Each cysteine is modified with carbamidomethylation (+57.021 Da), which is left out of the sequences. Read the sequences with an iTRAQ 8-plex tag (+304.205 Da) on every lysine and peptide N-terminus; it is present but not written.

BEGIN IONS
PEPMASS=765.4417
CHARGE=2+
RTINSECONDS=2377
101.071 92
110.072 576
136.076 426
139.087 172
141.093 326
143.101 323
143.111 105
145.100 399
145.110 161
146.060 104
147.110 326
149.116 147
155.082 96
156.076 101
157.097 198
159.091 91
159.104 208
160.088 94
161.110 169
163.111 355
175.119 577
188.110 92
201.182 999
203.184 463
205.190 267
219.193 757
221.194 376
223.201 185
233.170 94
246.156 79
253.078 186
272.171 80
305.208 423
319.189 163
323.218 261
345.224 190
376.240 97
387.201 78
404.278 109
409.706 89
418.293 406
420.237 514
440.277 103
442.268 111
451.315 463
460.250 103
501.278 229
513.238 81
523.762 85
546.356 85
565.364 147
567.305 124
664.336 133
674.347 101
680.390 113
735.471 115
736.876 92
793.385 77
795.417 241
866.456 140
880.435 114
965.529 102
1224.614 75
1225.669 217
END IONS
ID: DFLDAVNK
Estimated confidence: 0.90
Mods: only the fixed ones; Formula: C55[13C]14H112N16[15N]2O20; Precursor mass error: -1.4 ppm; Cleavages seen: 7 of 7; Species: Penaeus vannamei; Measured neutral mass: 1528.869 Da
Marked peaks: [(451.315, "y1"), (565.364, "y2"), (735.471, "y4"), (420.237, "b1"), (567.305, "b2"), (680.390, "b3"), (795.417, "b4"), (866.456, "b5"), (965.529, "b6")]

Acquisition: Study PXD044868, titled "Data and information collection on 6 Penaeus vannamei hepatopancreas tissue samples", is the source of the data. The sample derives from Penaeus vannamei. The sample: material: hepatopancreas; treatment: white spot syndrome virus infection; time: 12 h post infection. The peptides result from digestion with trypsin. The instrument used was Q Exactive HF.